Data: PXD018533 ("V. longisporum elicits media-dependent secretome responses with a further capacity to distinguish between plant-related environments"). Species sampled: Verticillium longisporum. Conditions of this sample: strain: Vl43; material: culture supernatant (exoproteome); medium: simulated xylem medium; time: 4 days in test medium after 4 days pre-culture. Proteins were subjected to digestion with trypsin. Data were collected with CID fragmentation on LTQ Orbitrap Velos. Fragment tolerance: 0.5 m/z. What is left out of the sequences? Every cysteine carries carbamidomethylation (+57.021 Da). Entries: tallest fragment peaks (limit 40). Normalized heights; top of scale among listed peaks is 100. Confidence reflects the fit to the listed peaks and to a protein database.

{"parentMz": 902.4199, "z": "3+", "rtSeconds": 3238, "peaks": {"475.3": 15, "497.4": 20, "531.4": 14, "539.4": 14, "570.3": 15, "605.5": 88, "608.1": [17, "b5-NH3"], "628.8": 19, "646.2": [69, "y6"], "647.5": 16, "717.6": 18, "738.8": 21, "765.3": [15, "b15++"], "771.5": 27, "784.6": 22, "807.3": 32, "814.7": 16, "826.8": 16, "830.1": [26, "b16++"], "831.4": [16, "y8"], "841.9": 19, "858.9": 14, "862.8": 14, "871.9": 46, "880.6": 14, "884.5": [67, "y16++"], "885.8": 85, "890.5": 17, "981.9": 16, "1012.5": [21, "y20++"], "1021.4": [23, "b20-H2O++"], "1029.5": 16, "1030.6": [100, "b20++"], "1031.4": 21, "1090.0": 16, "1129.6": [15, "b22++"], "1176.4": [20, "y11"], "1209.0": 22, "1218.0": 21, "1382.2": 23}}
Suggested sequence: QM[+15.9949]SFDGGAGASMIIFEESNAPTLTSK (confidence 80%) or QMSFDGGAGASM[+15.9949]IIFEESNAPTLTSK (confidence 10%)
Same sequence; the site is what is uncertain.